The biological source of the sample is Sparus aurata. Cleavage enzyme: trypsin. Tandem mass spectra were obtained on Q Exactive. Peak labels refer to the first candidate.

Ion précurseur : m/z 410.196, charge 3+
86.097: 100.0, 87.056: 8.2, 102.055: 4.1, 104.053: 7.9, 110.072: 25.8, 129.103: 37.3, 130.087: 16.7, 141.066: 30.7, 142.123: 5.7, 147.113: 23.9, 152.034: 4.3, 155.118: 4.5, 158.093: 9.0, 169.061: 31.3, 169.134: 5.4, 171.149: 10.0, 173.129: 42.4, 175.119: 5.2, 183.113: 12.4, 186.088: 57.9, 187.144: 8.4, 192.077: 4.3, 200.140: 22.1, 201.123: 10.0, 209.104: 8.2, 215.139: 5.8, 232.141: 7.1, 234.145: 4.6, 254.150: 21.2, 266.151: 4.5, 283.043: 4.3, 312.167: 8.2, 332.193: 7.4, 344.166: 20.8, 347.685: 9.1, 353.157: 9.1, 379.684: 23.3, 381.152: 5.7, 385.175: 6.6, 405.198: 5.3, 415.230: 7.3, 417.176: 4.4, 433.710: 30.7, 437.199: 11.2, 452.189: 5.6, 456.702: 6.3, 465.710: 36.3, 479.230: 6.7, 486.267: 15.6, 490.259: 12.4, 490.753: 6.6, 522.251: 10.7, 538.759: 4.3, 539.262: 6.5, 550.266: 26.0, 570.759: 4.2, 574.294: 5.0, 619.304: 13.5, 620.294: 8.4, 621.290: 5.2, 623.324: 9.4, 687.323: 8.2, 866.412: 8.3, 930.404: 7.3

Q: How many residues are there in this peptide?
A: Length: 12 residues.

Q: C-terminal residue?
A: That is lysine (K).

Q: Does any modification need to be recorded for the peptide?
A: Yes, the peptide bears oxidation on M9.

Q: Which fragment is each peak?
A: 86.097 -> imm. L/I, 186.088 -> b2, 129.103 -> y1-H2O, 465.710 -> y9²⁺, 169.061 -> b2-NH3, 433.710 -> y9-CH4SO²⁺, 550.266 -> y5, 110.072 -> imm. H, 147.113 -> y1, 379.684 -> y7²⁺, 344.166 -> y6²⁺, 130.087 -> y1-NH3, 486.267 -> y5-CH4SO, 437.199 -> y8²⁺, 522.251 -> y10²⁺, 623.324 -> y6-CH4SO, 347.685 -> y7-CH4SO²⁺, 158.093 -> a2, 866.412 -> y9-CH4SO, 687.323 -> y6, 209.104 -> int(AH), 312.167 -> y6-CH4SO²⁺, 87.056 -> imm. N, 104.053 -> imm. M, 332.193 -> y3, 415.230 -> y4-CH4SO, 930.404 -> y9, 479.230 -> y4, 456.702 -> y9-H2O²⁺, 381.152 -> int(GDAH), 405.198 -> y8-CH4SO²⁺, 570.759 -> y11-NH3²⁺

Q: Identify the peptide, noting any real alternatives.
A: ANIGDAHAM[Oxidation]GQK
Confidence: 0.99
Other possibilities: -

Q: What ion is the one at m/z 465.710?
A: For m/z 465.710, the assignment is y9²⁺: the last 9 residues (GDAHAMGQK), charge 2+.

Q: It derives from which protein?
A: alanine transaminase (GPT, A0A671WE62), residues 589 to 600 (not unique: other genes encoding it, 2).

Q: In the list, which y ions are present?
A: y1, y3, y4, y5, y6, y7, y8, y9 and y10.